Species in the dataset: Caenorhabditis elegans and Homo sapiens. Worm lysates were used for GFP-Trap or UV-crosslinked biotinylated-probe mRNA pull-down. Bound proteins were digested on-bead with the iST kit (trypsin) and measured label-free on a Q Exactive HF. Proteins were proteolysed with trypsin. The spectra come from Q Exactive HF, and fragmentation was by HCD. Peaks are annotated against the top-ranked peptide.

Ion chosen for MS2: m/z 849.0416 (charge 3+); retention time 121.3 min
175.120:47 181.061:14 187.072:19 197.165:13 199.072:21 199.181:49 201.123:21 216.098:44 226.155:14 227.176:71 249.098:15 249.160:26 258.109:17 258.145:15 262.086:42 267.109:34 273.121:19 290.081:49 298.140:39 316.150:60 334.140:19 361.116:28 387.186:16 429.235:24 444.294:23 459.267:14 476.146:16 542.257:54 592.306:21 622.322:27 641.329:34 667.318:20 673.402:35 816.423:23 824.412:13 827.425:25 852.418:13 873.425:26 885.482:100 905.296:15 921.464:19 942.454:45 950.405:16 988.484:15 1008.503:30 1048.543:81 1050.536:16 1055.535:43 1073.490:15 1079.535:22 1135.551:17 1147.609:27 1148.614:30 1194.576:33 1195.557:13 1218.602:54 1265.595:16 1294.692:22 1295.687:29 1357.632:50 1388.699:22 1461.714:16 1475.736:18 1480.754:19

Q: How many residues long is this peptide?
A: Length: 23 residues.

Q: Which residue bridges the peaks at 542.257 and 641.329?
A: The peaks are 99.072 apart, matching valine (V) with residue mass 99.068.

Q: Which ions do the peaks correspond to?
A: 316.150 -> int IDS; 1218.602 -> y10; 542.257 -> y4; 290.081 -> b2; 942.454 -> y8; 1055.535 -> y9; 262.086 -> a2; 298.140 -> int IDS-18; 641.329 -> y5; 361.116 -> b3; 827.425 -> y7; 1388.699 -> y12; 1475.736 -> y13; 387.186 -> y3-18; 476.146 -> b4; 258.145 -> y2-18; 905.296 -> b9-18

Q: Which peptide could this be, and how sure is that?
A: C(+57.02)EADSTDGSFSGIYIDSVVHEEK
Est. probability: 0.99
Could also be: none found

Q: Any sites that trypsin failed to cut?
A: No missed cleavages.